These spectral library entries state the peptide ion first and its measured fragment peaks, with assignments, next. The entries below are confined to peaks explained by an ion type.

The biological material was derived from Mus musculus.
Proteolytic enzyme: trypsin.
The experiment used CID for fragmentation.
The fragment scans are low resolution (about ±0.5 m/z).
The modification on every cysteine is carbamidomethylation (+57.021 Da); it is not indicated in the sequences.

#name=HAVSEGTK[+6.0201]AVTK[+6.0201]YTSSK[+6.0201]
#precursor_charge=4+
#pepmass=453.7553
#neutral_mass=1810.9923
    153.18:26 y1
    181.15:21 a2
    209.22:42 b2
    308.16:16 b3
    327.23:17 y3
    395.14:20 b4
    428.18:84 y4
    493.80:26 b10++
    498.94:30 y9++
    506.22:23 b5-H2O
    524.28:36 b5
    544.48:22 b11++
    563.32:15 b6-H2O
    566.02:24 y10++
    591.27:100 y5
    592.27:36 y5 M+1
    611.52:22 b12++
    664.35:19 b7-H2O
    682.18:21 b7
Probability correct: 0.99